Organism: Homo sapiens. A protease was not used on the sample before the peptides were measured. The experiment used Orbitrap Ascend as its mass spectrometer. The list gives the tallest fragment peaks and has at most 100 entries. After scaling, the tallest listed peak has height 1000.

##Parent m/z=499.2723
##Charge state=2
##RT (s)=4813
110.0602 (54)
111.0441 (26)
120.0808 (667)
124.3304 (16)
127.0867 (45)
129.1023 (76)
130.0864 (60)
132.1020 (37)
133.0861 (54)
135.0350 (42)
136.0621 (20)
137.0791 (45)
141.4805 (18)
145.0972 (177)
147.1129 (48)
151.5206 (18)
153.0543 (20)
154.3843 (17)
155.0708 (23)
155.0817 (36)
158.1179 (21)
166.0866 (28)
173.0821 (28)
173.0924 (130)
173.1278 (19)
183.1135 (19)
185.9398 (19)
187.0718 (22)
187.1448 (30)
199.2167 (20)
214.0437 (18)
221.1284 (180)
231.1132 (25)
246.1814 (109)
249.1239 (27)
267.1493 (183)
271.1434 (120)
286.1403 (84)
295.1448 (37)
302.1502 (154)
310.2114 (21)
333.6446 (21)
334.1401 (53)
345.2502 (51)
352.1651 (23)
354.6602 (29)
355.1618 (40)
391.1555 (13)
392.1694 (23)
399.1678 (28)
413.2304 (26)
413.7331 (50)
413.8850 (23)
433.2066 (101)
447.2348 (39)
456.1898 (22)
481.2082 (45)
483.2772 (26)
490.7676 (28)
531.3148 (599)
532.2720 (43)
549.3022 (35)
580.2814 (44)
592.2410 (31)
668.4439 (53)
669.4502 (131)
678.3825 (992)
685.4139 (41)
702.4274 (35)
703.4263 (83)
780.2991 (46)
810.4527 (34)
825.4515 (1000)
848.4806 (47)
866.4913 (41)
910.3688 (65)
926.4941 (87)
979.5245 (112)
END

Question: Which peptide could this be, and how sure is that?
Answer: ATFFGEVVK
Confidence: very high, 99%

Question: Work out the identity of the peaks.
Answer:
120.0808 → imm(F)
129.1023 → y1-H2O
130.0864 → y1-NH3
145.0972 → a2
147.1129 → y1
155.0817 → b2-H2O
173.0924 → b2
187.0718 → internal GE
221.1284 → internal TF-CO
231.1132 → internal TF-H2O
246.1814 → y2
249.1239 → internal TF
267.1493 → internal FF-CO
286.1403 → internal GEV
295.1448 → internal FF
302.1502 → b3-H2O
334.1401 → internal FGE
345.2502 → y3
352.1651 → internal FFG
413.2304 → y7^2
433.2066 → internal FGEV
481.2082 → internal FFGE
531.3148 → y5
678.3825 → y6
825.4515 → y7
926.4941 → y8